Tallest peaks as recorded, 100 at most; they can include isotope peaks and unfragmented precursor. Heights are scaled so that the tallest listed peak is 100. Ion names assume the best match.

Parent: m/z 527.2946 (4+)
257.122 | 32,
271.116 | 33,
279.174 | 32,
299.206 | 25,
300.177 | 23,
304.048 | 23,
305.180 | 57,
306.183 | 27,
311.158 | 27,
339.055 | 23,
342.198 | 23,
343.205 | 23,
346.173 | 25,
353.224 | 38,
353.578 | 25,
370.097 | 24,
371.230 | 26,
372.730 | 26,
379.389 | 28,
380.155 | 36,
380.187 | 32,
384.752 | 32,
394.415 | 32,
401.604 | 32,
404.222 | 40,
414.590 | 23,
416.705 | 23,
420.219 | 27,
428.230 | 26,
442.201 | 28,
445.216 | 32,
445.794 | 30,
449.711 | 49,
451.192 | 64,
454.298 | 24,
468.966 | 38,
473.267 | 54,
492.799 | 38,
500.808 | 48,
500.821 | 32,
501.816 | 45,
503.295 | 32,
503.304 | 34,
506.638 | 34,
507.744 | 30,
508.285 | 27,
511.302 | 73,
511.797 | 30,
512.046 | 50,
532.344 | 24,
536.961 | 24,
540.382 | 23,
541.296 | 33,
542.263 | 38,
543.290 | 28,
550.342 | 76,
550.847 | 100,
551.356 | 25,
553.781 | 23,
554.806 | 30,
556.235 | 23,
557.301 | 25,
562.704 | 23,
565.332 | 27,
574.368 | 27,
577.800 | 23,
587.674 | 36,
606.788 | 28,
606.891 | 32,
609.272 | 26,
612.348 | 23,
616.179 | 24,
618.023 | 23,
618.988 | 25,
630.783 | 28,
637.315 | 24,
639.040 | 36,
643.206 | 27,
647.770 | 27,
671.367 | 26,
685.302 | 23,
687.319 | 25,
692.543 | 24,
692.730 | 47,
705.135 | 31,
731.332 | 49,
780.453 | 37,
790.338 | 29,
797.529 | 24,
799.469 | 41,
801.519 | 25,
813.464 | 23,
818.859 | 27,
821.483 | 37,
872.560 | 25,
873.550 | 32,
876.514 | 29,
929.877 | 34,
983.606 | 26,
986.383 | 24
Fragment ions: y6-NH3^2+ 279.174, y3 305.180, y3 13C 306.183, y10^2+ 500.808, y11^2+ 550.342, y11^2+ 13C 550.847, b10^2+ 553.781, y12^2+ 606.891, y8 801.519, y16^2+ 821.483, y9 872.560, y10-NH3 983.606
Rank 1: M[Oxidation]FGIDKDAIVQAVKGLVTKG, probable, 90%
Monoisotopic mass: 2105.1555 Da | Explained intensity: 16% | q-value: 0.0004 | Residues whose order the peaks leave open: M1-I4, D5-A8, V13-V17, T18-G20

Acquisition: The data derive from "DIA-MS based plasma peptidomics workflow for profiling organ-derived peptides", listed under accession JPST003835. This sample is of Mus musculus origin. Experimental condition: material: cerebellum; extract: endogenous peptide extract. Protease treatment was omitted before the peptides were measured. Source instrument: timsTOF HT.